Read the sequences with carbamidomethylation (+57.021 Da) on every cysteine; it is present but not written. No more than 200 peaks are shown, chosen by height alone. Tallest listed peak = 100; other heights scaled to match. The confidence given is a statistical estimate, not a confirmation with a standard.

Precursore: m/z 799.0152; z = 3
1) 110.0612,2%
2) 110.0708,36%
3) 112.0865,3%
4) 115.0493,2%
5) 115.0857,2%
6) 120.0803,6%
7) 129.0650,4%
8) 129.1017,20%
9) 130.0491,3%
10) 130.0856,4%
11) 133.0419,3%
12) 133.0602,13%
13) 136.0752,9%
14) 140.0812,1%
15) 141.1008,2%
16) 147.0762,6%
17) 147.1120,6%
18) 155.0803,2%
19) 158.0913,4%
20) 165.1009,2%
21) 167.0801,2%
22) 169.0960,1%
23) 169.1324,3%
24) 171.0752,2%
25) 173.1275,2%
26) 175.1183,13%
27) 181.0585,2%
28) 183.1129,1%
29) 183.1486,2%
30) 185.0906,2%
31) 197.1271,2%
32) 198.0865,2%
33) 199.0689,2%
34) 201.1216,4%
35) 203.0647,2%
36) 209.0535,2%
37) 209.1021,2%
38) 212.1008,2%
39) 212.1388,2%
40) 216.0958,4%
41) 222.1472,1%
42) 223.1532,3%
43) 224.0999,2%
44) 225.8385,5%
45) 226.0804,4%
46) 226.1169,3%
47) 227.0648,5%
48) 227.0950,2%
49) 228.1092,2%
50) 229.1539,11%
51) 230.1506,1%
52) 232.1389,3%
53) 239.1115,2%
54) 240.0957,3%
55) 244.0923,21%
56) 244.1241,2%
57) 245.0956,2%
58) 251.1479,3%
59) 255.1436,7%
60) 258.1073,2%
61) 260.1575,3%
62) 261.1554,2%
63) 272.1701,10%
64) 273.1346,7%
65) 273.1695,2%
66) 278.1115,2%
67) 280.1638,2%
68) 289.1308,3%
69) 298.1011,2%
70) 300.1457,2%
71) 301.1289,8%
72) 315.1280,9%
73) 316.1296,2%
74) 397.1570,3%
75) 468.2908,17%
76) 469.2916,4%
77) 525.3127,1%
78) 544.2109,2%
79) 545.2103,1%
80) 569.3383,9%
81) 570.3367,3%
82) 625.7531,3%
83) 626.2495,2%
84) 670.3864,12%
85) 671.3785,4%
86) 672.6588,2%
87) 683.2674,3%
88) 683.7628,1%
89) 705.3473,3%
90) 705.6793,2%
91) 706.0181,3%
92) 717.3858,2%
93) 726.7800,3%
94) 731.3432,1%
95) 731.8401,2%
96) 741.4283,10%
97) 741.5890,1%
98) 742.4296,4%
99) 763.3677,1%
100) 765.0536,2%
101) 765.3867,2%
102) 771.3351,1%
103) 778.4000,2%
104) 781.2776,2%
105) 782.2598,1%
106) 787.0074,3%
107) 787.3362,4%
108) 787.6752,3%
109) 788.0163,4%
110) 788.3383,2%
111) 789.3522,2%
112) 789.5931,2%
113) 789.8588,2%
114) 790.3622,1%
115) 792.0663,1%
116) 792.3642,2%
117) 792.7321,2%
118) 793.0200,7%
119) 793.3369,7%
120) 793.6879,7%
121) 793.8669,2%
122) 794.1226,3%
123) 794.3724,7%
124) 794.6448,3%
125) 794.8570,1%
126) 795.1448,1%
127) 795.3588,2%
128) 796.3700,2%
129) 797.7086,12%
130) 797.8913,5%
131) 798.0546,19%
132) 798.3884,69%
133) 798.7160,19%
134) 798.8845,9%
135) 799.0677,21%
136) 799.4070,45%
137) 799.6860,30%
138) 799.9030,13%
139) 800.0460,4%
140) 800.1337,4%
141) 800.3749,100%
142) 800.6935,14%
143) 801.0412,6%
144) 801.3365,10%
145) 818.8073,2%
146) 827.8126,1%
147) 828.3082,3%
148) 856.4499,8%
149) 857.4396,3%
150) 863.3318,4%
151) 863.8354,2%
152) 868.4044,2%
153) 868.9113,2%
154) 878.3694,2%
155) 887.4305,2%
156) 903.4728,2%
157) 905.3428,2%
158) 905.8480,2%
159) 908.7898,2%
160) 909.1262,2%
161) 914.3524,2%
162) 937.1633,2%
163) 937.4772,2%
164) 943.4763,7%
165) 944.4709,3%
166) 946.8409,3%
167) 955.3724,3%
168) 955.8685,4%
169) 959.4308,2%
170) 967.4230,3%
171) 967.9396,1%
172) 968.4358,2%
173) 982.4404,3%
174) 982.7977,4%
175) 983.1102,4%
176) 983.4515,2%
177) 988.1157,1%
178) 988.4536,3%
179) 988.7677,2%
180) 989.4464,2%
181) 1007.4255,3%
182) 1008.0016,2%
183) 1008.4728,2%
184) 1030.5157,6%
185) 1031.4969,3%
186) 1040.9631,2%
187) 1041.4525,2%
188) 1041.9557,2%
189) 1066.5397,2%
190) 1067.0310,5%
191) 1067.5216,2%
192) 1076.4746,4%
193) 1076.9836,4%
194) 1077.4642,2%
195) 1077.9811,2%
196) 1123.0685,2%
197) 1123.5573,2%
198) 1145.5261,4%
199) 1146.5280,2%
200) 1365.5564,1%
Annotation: y1 175.1183 | y2 272.1701 | y4 468.2908 | y5 569.3383 | y6 670.3864 | y7 741.4283 | y8 856.4499 | y9 943.4763 | y10 1030.5157 | y11 1145.5261 | y17++ 967.4230 | y18++ 1040.9631 | y19++ 1076.4746 | b2 244.0923 | b3 315.1280 | b7 878.3694 | b8 1007.4255 | b10++ 625.7531 | b11 1365.5564 | b11++ 683.2674 | b12++ 726.7800 | b14++ 827.8126 | b15++ 863.3318 | y1-NH3 158.0913 | y2-NH3 255.1436 | b2-H2O 226.0804 | b2-NH3 227.0648 | b3-NH3 298.1011 | b14-H2O++ 818.8073 | b16-NH3++ 905.3428 | b17-H2O++ 955.3724 | b17-NH3++ 955.8685 | a2 216.0958 | precursor-H2O+++ 793.0200 | precursor-NH3+++ 793.3369 | PV-CO internal 169.1324 | PV internal 197.1271 | DS internal 203.0647 | QE-H2O internal 240.0957 | QE internal 258.1073 | CK internal 289.1308 | imm(R-NH3) 112.0865 | imm(F) 120.0803 | imm(C(cam)) 133.0419 | b2 isotope 245.0956 | b3 isotope 316.1296 | y4 isotope 469.2916 | y5 isotope 570.3367 | b10++ isotope 626.2495 | b11++ isotope 683.7628 | y7 isotope 742.4296 | b15++ isotope 863.8354 | b16-NH3++ isotope 905.8480 | y19++ isotope 1076.9836 | y11 isotope 1146.5280
Proposed peptide: DQAFCKQENEDSSDATTPVPR [99%]
Matched intensity: 25% | Bonds covered: 15 of 20 | Protein: Nuclear factor related to kappa-B-binding protein (NFRKB, Q6P4R8) | Precursor neutral mass: 2394.024 Da | Order taken from the database: D1-Q2, C5-Q7, N9-E10, P18-V19

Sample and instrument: The sample was taken from Homo sapiens. Experimental condition: strain: Expi293F; material: purified recombinant PBAF complex bound to acetylated nucleosome; treatment: DSS cross-linking with ADP-BeF3. Proteins were digested with trypsin. The measurements used Q Exactive as the mass spectrometer and HCD for fragmentation.